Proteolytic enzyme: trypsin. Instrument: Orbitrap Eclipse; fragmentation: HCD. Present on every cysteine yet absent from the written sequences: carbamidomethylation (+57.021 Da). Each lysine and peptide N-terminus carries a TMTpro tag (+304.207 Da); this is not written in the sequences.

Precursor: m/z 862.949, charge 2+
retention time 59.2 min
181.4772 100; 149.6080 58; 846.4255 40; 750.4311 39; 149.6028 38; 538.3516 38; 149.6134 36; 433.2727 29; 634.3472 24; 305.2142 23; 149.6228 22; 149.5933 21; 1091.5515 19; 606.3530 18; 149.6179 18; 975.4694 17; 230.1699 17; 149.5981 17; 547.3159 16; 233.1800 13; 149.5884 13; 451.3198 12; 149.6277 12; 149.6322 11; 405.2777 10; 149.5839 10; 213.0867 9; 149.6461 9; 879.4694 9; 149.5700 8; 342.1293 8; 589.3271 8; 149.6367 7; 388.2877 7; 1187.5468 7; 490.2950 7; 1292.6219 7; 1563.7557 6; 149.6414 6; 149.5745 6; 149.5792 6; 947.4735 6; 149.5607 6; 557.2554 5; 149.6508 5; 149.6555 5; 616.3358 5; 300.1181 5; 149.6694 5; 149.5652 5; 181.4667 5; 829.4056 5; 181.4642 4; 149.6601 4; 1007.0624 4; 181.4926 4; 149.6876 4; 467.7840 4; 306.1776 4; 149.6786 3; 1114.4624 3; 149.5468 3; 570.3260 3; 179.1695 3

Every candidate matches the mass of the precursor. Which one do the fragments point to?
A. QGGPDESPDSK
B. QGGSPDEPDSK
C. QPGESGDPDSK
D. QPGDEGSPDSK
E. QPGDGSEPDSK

B. Matched b and y ion counts: 9 for A, 13 for B, 7 for C, 7 for D and 9 for E.

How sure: high
Peaks accounted for: SPD internal = 300.1181; cleaved tag = 305.2142; PDE internal = 342.1293; a1 = 405.2777; b1 = 433.2727; y1 = 451.3198; b2 = 490.2950; y2 = 538.3516; b3 = 547.3159; a4 = 606.3530; b4-H2O = 616.3358; b4 = 634.3472; y4 = 750.4311; b6-NH3 = 829.4056; b6 = 846.4255; y5 = 879.4694; a7 = 947.4735; b7 = 975.4694; y7 = 1091.5515; b9 = 1187.5468; y10 = 1292.6219